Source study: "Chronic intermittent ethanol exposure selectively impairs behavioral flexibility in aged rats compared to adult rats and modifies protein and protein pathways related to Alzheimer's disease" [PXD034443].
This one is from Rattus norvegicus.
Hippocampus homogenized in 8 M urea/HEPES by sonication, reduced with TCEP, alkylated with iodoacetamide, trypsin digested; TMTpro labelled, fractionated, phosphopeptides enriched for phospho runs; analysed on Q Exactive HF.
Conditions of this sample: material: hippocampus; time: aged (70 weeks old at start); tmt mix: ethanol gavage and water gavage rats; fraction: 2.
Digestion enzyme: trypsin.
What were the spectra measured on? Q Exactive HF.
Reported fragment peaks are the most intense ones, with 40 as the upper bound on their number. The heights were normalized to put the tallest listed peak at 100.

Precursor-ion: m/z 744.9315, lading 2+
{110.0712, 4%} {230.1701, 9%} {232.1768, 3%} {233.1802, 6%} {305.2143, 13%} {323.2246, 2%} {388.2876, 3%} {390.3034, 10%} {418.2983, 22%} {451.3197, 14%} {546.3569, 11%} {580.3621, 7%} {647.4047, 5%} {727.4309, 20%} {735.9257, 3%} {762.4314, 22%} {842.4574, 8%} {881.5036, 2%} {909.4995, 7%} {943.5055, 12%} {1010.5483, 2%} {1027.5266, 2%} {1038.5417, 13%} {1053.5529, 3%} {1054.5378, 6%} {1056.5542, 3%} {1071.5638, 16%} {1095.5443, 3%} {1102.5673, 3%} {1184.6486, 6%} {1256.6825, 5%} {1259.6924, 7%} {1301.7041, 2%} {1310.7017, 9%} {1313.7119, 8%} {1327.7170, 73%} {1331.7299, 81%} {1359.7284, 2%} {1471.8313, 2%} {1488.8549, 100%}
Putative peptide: [+304.2071]-IQTDFEK[+304.2071]
Match confidence: 99%
Formula: C55[13C]14H111N11[15N]4O20
Calculated monoisotopic mass: 1487.8481 Da
Precursor error: +0.2 ppm
Share of listed intensity explained: 56%
Bond coverage: 6 of 6
Precursor neutral mass: 1487.848 Da
What each peak is: 305.21 -> cleaved tag; 390.30 -> a1; 418.30 -> b1; 451.32 -> y1; 546.36 -> b2; 580.36 -> y2; 647.40 -> b3; 727.43 -> y3; 735.93 -> precursor-H2O(2+); 762.43 -> b4; 842.46 -> y4; 881.50 -> a5; 909.50 -> b5; 943.51 -> y5; 1010.55 -> a6; 1038.54 -> b6; 1053.55 -> y6-H2O; 1054.54 -> y6-NH3; 1071.56 -> y6; 1488.85 -> precursor